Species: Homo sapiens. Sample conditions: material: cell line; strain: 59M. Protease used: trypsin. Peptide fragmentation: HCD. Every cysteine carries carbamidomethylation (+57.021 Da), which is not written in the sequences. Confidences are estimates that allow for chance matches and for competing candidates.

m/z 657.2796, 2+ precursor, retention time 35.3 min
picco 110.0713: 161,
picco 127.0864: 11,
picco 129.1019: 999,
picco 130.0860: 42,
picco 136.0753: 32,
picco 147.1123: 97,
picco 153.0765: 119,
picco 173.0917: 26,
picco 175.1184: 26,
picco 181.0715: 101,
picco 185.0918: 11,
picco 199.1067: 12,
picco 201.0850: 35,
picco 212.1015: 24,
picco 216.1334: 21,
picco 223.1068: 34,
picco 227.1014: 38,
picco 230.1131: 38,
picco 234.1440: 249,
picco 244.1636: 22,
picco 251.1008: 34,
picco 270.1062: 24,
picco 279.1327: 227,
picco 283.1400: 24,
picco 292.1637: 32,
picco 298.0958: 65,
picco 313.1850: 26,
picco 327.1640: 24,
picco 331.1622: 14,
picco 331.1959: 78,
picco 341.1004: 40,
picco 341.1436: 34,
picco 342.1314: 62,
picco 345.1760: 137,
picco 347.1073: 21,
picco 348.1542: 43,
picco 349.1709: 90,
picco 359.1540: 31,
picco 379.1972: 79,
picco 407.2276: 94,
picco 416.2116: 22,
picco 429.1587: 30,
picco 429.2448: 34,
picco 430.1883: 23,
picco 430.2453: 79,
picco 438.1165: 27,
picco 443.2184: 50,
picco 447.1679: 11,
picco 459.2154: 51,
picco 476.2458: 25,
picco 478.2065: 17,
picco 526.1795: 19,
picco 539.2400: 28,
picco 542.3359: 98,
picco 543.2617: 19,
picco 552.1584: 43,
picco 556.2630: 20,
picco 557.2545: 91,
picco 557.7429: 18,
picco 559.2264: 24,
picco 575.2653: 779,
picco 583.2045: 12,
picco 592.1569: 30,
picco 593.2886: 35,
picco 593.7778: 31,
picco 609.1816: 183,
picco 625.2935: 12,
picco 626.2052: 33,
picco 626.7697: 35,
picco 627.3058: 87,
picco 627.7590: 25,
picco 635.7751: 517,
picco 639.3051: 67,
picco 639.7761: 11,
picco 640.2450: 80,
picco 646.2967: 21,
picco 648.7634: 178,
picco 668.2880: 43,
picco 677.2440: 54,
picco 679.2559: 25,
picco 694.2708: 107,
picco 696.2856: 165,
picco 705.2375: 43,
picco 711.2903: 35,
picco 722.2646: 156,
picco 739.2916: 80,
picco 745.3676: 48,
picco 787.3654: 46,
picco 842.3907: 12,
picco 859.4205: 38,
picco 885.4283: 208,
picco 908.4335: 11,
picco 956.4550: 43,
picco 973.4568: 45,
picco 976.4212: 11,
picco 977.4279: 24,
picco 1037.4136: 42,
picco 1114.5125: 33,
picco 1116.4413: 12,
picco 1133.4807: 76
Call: (+43.01)-HCNNGIPEDSK (0.99)
Monoisotopic mass: 1312.5466 Da
Explained intensity: 54%
Backbone bonds with an ion: 10 of 10
Order taken from the database: none
Labelled peaks:
ion	m/z
y1-H2O	129.1019
y5	575.2653
y2	234.1440
y5-H2O^2	279.1327
b5-NH3	609.1816
parent-NH3^2	648.7634
imm. H	110.0713
b6-NH3	722.2646
a1	153.0765
b1	181.0715
y1	147.1123
y5-H2O	557.2545
y3	349.1709
b6	739.2916
y10	1133.4807
int PED	342.1314
y7	745.3676
y9	973.4568
b4-NH3	552.1584
y1-NH3	130.0860
b2	341.1004
y8	859.4205
b5	626.2052
int PEDS	429.1587
b3-NH3	438.1165
y2-H2O	216.1334
y4	478.2065
y3-H2O	331.1622
y8-NH3	842.3907